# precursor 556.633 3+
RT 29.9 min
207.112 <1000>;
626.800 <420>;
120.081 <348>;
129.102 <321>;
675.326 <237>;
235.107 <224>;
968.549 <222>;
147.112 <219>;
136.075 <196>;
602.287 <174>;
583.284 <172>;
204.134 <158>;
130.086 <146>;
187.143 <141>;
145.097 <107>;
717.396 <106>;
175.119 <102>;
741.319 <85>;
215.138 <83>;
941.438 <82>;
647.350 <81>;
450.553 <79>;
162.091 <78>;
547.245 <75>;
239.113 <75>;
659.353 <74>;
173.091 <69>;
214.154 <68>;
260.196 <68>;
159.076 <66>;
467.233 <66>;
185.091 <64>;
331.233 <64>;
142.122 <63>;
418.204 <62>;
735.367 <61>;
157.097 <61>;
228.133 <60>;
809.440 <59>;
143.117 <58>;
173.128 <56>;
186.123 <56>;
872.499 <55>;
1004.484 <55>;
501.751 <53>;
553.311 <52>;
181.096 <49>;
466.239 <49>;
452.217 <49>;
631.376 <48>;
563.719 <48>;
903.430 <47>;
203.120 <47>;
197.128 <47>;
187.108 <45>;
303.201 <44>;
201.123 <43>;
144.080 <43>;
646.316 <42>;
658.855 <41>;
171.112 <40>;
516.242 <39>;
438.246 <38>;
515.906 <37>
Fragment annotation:
y1 +K 147.112
y2 +L 260.196
y3 +A 331.233
y10 968.549
y11(2+) +H 553.311
y14(2+) +VQT 717.396
b2 +SF 235.107
y1-H2O 129.102
y1-NH3 130.086
y13-H2O(2+) 658.855
y13-NH3(2+) 659.353
a2 207.112
VQTH internal 466.239
F immonium 120.081
Top candidate: SFVQTHPNANAAVALK
Reliability: 0.90
Other candidates: none in contention
Mods: none
Elemental formula: C74H118N22O22
Matched intensity: 42%
Bond coverage: 6 of 15
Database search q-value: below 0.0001
Taxon: Phaeodactylum tricornutum
Order not shown by the fragments: S1-F2, V3-T5, P7-V13

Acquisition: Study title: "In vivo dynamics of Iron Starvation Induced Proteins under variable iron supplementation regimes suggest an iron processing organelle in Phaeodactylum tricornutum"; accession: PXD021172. organism=Phaeodactylum tricornutum. Experimental condition: material: cells. Cleavage enzyme: trypsin. The data come from Q Exactive Plus.